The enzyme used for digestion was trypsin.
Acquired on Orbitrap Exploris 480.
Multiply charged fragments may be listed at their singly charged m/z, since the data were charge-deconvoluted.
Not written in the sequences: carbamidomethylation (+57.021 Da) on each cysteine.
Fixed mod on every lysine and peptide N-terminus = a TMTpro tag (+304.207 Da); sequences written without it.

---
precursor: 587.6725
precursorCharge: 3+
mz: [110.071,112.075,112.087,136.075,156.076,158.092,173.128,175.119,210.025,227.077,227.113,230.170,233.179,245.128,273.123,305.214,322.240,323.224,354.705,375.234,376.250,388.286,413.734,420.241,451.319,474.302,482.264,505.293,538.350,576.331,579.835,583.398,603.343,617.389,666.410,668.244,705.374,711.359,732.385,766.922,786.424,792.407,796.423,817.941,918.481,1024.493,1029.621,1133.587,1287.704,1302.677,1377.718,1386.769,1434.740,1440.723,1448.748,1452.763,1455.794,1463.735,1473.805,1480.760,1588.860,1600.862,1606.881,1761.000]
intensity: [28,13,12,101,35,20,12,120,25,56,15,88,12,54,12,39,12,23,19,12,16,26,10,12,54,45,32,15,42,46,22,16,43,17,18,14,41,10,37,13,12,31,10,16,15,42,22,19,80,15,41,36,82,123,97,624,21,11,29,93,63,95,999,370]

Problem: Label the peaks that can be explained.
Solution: 175.119 y_1 +R; 375.234 y_3 +SL; 474.302 y_4 +V; 603.343 y_5 +E; 732.385 y_6 +E; 1024.493 y_8 +YE; 1029.621 b_3 +KYE; 579.835 b_4^2+ +E; 1287.704 b_5 +E; 1386.769 b_6 +V; 1473.805 b_7 +S; 158.092 y_1-NH3; 1455.794 b_7-H2O; 1761.000 precursor; 112.087 immonium R-NH3; 136.075 immonium Y; 305.214 cleaved tag

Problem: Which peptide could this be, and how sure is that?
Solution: KYEEEVSLR
Match probability: 0.99

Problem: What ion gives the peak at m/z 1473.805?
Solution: For m/z 1473.805, the assignment is b_7: the first 7 residues (KYEEEVS), charge 1+.

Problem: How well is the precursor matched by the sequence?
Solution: The m/z should be 587.6728 in theory, so the error is -0.5 ppm.